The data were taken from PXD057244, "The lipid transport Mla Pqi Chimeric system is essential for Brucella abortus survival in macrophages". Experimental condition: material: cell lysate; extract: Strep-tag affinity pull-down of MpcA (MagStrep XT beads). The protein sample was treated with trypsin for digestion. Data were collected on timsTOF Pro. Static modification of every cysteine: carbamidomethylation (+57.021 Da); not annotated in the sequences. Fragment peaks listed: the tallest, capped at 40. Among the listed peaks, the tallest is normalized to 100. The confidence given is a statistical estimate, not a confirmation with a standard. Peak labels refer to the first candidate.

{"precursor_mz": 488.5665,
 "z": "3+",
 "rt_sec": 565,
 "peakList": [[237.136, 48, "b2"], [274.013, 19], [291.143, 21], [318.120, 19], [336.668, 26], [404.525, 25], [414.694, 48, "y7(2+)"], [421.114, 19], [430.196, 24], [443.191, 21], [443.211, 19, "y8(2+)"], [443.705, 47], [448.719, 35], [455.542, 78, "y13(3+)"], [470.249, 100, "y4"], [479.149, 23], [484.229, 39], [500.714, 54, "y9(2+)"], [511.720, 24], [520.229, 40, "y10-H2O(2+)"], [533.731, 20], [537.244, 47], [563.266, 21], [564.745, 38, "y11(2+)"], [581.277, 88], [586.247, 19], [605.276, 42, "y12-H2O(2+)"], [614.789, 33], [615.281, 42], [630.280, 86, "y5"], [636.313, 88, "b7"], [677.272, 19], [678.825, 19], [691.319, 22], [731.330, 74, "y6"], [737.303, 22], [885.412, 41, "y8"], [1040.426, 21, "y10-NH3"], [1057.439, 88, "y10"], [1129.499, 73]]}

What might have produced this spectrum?
1) VHVAGDGPTCHTGR, probability 99%